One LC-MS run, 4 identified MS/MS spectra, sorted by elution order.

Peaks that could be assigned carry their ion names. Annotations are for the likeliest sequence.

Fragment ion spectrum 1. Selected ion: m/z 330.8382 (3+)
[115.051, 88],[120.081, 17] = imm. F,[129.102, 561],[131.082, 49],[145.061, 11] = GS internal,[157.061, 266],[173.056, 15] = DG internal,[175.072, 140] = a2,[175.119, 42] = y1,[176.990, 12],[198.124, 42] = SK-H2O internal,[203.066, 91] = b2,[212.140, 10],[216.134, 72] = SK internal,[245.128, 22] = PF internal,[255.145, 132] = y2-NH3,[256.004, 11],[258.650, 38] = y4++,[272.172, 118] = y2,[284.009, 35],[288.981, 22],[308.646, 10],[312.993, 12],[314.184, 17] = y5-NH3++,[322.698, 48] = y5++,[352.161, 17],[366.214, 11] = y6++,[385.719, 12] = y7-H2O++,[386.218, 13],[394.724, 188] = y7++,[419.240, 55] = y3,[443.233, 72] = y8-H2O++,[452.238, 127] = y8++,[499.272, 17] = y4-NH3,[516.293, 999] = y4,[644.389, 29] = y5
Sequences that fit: {"SDGSKPFPR": "99%"}
Mass error: -0.3 ppm
From protein: Group XIIA secretory phospholipase A2 (PLA2G12A, Q9BZM1)
Order not fixed by the main ion series: none

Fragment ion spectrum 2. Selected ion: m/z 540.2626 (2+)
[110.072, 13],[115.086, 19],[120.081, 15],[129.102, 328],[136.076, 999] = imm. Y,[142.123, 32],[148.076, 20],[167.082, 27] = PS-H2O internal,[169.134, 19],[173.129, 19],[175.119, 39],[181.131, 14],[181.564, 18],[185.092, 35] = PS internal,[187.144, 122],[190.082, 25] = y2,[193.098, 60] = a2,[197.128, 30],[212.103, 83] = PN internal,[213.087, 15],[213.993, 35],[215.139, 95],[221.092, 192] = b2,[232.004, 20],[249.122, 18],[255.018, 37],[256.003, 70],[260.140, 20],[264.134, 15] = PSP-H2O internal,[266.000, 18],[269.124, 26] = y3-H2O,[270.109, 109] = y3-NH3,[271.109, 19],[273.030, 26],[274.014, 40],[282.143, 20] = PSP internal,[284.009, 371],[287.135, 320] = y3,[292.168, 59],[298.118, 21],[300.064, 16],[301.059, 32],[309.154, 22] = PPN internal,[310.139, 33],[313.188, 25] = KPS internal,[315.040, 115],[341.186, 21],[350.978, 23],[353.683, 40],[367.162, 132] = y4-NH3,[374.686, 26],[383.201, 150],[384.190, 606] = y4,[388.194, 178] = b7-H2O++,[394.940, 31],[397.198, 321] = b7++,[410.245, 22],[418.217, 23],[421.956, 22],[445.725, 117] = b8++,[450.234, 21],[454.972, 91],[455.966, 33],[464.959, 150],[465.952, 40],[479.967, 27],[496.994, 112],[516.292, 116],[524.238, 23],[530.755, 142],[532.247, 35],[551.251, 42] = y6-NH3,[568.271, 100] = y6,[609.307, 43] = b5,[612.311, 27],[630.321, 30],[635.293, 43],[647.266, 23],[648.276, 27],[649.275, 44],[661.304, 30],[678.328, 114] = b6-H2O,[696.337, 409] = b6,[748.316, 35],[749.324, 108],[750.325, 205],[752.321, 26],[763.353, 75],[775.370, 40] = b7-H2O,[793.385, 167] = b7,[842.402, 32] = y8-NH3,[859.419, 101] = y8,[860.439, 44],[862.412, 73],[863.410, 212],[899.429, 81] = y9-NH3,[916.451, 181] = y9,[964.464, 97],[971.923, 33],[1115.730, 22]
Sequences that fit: {"YGYKPSPPNG": "99%"}
Mass error: +2.1 ppm
From protein: Group XIIA secretory phospholipase A2 (PLA2G12A, Q9BZM1)
Order not fixed by the main ion series: Y3-K4, N9-G10

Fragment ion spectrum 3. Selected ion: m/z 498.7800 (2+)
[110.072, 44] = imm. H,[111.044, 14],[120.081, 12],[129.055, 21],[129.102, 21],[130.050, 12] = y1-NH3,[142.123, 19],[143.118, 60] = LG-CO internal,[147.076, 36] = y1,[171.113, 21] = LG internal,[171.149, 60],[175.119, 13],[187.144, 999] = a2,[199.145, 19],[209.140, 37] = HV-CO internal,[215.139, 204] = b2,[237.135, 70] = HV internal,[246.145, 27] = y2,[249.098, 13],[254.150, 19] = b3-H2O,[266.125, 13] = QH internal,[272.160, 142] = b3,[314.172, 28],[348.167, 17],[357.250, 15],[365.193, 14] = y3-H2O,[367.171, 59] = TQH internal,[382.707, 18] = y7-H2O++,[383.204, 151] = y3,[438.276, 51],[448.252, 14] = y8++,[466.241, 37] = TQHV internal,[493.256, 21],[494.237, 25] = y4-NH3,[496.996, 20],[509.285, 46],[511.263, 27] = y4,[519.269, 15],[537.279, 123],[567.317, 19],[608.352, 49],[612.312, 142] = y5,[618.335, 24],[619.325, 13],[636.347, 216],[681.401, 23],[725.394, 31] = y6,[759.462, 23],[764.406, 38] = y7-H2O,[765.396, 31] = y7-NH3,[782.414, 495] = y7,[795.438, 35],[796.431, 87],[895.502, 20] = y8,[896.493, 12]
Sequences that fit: {"TLGLTQHVQ": "99%"}
Mass error: +5.5 ppm
From protein: Group XIIA secretory phospholipase A2 (PLA2G12A, Q9BZM1)
Order not fixed by the main ion series: none

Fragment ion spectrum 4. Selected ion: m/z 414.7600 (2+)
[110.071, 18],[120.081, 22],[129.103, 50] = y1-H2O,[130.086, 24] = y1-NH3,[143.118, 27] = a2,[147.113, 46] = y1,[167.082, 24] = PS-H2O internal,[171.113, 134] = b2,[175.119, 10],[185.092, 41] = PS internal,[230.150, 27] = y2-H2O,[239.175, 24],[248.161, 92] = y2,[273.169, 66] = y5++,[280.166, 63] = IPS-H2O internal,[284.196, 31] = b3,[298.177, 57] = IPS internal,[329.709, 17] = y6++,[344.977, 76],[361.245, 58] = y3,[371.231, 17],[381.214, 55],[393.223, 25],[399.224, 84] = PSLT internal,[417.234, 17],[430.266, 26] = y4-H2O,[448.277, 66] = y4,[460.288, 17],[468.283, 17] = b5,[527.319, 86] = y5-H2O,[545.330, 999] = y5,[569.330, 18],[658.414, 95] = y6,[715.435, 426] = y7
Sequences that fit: {"IGIPSLTK": "90%"}
Mass error: -7.5 ppm
From protein: Group XIIA secretory phospholipase A2 (PLA2G12A, Q9BZM1)
Order not fixed by the main ion series: none

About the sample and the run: Material from Homo sapiens was analysed. MS/MS fragmentation: HCD.